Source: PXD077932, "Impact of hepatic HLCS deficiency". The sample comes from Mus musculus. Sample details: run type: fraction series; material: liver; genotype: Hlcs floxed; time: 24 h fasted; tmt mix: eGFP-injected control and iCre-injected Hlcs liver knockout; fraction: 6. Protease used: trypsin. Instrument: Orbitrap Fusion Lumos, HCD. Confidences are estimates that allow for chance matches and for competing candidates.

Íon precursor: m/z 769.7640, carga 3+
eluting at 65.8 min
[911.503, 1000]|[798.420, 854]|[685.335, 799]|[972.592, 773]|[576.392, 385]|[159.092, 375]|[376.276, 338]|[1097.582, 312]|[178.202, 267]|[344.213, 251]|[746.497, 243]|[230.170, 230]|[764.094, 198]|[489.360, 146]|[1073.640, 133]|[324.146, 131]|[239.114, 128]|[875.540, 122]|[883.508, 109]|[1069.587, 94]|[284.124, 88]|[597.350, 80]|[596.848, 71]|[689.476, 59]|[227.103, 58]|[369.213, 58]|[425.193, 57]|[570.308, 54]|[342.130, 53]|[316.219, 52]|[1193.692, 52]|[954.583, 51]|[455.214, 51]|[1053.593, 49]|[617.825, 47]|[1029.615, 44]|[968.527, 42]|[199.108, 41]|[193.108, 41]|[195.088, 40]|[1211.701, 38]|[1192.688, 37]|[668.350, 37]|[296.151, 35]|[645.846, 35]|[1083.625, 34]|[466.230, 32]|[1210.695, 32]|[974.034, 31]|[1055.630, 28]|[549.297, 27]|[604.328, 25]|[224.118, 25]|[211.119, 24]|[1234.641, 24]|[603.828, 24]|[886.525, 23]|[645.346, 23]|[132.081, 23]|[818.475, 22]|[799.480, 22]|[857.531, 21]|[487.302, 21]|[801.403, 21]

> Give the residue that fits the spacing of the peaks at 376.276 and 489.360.
The match is leucine or isoleucine (L/I): gap 113.084, residue mass 113.084.

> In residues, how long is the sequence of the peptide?
The peptide is 16 residues long.

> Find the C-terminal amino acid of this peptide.
K, lysine.

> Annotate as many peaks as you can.
mz,ion
159.092,imm. W
199.108,TP internal
211.119,HT-CO internal
227.103,PE internal
230.170,tag ion
239.114,HT internal
284.124,PEG internal
296.151,WH-CO internal
316.219,a1
324.146,WH internal
342.130,PED internal
344.213,b1
376.276,y1
425.193,WHT internal
455.214,PEDL internal
489.360,y2
570.308,b3
576.392,y3
596.848,y9-H2O++
597.350,y9-H2O++ isotope
617.825,b8++
668.350,b9++
685.335,b4
689.476,y4
746.497,y5
764.094,precursor-NH3+++
798.420,b5
857.531,y6-H2O
875.540,y6
883.508,a6
911.503,b6
954.583,y7-H2O
972.592,y7
974.034,y15-NH3++
1055.630,y8-H2O
1069.587,a7
1073.640,y8
1097.582,b7
1192.688,y9-H2O
1193.692,y9-H2O isotope
1210.695,y9
1211.701,y9 isotope
1234.641,b8

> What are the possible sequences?
1. (+229.16)-NPEDLIWHTPEGISIK(+229.16) 0.99

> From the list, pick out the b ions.
b1, b3, b4, b5, b6, b7, b8 and b9.

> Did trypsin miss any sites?
Missed sites: 0.